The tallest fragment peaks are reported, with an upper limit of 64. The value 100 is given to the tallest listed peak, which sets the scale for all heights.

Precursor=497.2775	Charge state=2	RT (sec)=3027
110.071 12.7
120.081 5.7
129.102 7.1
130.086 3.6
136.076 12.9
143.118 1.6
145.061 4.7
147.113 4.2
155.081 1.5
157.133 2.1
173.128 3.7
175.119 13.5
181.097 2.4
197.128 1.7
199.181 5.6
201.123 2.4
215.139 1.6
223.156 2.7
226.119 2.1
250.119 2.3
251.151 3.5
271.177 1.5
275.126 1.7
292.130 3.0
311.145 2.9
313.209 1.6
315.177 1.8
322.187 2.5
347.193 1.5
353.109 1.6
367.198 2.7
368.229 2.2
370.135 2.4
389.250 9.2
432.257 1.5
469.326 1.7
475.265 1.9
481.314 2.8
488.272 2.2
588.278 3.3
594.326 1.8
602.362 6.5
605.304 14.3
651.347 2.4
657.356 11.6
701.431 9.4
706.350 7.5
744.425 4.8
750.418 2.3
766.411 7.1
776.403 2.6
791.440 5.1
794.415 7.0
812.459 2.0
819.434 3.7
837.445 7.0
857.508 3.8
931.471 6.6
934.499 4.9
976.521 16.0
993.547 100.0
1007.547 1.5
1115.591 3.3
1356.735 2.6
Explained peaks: 175.119 -> y1 +R | 389.250 -> y3 +TI | 651.347 -> y5 +FD | 750.418 -> y6 +V | 837.445 -> y7 +S | 605.304 -> b5 | 706.350 -> b6 +T | 819.434 -> b7 +I | 271.177 -> y2-NH3 | 367.198 -> y6-NH3^2 | 588.278 -> b5-NH3 | 791.440 -> a7 | 488.272 -> prec-H2O^2 | 993.547 -> prec | 120.081 -> immonium F
Peptide call: RSVFDTIR (confidence 0.99)
Mods: none
Mass error: +0.1 ppm
Explained intensity: 48%
Bonds covered: 6 of 7
Observed mass: 992.540 Da

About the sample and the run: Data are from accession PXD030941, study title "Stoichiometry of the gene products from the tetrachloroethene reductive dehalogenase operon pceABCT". Cleaved with trypsin. Instrument | Orbitrap Exploris 480.